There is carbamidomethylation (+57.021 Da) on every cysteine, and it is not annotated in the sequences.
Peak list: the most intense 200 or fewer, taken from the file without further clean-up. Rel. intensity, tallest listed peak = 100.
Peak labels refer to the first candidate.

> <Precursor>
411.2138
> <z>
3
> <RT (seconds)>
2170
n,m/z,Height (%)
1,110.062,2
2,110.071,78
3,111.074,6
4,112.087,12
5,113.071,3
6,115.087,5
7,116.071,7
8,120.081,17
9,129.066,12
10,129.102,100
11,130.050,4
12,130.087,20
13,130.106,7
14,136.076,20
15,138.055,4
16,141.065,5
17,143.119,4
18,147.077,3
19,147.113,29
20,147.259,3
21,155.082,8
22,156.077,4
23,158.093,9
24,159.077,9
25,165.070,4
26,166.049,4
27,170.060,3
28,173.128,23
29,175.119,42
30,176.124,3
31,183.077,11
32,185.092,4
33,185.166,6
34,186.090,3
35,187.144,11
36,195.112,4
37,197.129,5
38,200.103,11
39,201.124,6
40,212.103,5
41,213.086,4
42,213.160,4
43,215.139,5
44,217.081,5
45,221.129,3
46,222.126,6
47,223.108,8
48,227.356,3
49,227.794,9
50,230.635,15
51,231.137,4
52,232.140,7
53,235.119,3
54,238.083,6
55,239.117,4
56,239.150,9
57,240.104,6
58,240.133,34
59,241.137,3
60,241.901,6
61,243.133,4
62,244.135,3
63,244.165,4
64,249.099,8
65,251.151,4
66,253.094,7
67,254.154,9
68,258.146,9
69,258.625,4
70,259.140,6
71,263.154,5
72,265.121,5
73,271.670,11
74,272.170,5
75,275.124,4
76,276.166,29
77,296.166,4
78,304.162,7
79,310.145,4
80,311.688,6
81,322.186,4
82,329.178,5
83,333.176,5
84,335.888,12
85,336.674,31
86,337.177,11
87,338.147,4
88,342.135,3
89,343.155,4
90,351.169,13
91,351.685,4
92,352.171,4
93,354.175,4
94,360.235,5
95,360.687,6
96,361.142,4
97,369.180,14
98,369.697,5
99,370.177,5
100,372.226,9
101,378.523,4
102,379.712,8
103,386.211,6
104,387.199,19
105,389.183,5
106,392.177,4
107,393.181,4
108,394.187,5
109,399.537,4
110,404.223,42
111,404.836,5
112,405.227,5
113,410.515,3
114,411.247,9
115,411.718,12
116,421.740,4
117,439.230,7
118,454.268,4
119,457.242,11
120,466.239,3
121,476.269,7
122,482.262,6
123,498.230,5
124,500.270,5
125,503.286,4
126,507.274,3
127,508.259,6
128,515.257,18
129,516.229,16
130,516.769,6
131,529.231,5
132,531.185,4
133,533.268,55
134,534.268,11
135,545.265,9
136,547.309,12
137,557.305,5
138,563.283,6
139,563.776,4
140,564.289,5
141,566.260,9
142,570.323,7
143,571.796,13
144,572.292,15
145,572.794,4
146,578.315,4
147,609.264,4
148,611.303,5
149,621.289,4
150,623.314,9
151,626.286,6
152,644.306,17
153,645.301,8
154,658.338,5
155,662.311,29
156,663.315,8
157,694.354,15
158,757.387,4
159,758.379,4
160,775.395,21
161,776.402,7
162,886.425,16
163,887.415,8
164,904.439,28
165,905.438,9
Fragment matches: 112.087 imm R-NH3, 158.093 y1-NH3, 175.119 y1, 176.124 y1 iso1, 183.077 b2-NH3, 200.103 b2, 258.625 y4-NH3 2+, 259.140 y2-NH3, 276.166 y2, 386.211 y3-H2O, 387.199 y3-NH3, 404.223 y3, 405.227 y3 iso1, 439.230 b4-H2O, 457.242 b4, 500.270 internal KELE, 508.259 y8-NH3 2+, 515.257 y4-H2O, 516.769 y8 2+, 533.268 y4, 534.268 y4 iso1, 570.323 b5, 571.796 y9-H2O 2+, 572.292 y9-H2O 2+ iso1, 572.794 y9-H2O 2+ iso2, 644.306 y5-H2O, 662.311 y5, 663.315 y5 iso1, 757.387 y6-H2O, 775.395 y6, 776.402 y6 iso1, 886.425 y7-H2O, 887.415 y7-NH3, 904.439 y7, 905.438 y7 iso1
Candidate: AQKELEEQTR
Confidence in the match: high
Close rivals: none found
Mods: none
Monoisotopic mass: 1230.6204 Da
Precursor error: -0.7 ppm
Bond coverage: 8 of 9
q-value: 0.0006
Protein: Radixin (Rdx, P26043)
Protein's organism: Mus musculus

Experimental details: Species: Mus musculus. The digesting enzyme was trypsin. How were the spectra acquired? On Orbitrap Exploris 480, using HCD.